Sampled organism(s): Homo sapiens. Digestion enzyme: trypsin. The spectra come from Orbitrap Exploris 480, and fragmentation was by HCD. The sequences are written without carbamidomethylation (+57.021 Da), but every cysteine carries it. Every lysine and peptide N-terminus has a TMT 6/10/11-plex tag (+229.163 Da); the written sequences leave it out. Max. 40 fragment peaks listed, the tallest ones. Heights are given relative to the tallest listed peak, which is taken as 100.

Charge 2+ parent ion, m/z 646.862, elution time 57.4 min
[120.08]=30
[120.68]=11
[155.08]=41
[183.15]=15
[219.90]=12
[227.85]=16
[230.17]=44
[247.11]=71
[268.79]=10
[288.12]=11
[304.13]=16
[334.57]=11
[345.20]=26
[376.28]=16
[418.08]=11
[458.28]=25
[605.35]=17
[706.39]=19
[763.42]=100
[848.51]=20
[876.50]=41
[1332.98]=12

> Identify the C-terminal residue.
M = methionine.

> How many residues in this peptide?
10 residues.

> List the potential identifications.
DIFTGLIGPM 0.99

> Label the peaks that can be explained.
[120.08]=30 [immonium F]
[120.68]=11 [?]
[155.08]=41 [internal GP]
[183.15]=15 [?]
[219.90]=12 [?]
[227.85]=16 [?]
[230.17]=44 [cleaved tag]
[247.11]=71 [y2]
[268.79]=10 [?]
[288.12]=11 [?]
[304.13]=16 [y3]
[334.57]=11 [?]
[345.20]=26 [b1]
[376.28]=16 [?]
[418.08]=11 [?]
[458.28]=25 [b2]
[605.35]=17 [b3]
[706.39]=19 [b4]
[763.42]=100 [b5]
[848.51]=20 [a6]
[876.50]=41 [b6]
[1332.98]=12 [?]